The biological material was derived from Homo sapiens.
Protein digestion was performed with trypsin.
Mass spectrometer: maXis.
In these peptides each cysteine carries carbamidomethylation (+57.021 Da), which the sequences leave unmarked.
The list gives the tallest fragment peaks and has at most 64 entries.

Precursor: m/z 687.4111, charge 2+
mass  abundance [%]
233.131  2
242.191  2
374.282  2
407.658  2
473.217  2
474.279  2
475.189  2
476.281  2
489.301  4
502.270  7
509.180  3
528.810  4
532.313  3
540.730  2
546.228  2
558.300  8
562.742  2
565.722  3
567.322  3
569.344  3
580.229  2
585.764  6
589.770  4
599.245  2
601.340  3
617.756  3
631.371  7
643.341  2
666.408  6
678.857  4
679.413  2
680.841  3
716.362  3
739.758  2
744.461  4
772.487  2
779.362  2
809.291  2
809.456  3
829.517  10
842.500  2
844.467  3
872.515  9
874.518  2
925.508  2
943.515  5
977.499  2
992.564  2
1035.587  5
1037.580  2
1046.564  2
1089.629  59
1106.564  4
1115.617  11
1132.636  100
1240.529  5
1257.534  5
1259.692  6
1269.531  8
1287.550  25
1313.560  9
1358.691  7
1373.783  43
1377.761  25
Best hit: LKPYGALVDKVK(carb) - 0.50; alternatively LKPYGALVDK(carb)VK - 0.35
The doubt is over which residue is modified.
Precursor neutral mass: 1372.808 Da
Peak labels, taking the likeliest candidate:
mz,ion
532.313,y4
631.371,y5
744.461,y6
872.515,y8
1035.587,y9
1132.636,y10
242.191,b2
842.500,b8
1115.617,y10-NH3
558.300,y10-NH3++